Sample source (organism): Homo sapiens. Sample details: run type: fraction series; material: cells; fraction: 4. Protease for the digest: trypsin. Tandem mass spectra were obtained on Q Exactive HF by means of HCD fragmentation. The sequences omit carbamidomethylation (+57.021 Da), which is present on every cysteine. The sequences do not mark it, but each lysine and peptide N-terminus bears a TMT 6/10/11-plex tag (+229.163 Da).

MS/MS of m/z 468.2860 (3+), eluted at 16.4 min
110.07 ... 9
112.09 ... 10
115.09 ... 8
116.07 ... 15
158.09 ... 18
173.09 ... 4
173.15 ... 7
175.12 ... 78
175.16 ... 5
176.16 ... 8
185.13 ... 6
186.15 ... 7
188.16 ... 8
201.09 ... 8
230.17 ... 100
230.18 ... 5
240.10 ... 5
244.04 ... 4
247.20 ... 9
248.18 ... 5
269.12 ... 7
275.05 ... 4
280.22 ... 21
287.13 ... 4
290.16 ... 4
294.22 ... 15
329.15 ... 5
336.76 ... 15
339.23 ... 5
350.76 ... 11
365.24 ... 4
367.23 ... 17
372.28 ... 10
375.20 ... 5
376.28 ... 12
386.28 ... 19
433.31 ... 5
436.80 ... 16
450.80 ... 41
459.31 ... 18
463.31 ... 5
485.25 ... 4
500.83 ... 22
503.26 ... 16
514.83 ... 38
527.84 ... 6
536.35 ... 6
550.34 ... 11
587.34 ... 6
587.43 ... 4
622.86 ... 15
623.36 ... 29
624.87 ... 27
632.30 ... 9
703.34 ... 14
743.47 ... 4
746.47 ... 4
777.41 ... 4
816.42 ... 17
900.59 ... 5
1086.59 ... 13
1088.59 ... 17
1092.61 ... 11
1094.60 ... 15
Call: LKAEQEAR
Probability: 0.50
Runners-up: KLAEQEAR (0.45)
Measured neutral mass: 1401.836 Da
Explained peaks, assuming the first: 112.09 -> imm R-NH3; 158.09 -> y1-NH3; 175.12 -> y1; 230.17 -> tag ion; 329.15 -> internal-AEQ; 350.76 -> b2²⁺; 375.20 -> y3; 386.28 -> b3²⁺; 450.80 -> b4²⁺; 485.25 -> y4-H2O; 503.26 -> y4; 514.83 -> b5²⁺; 632.30 -> y5; 703.34 -> y6; 900.59 -> b4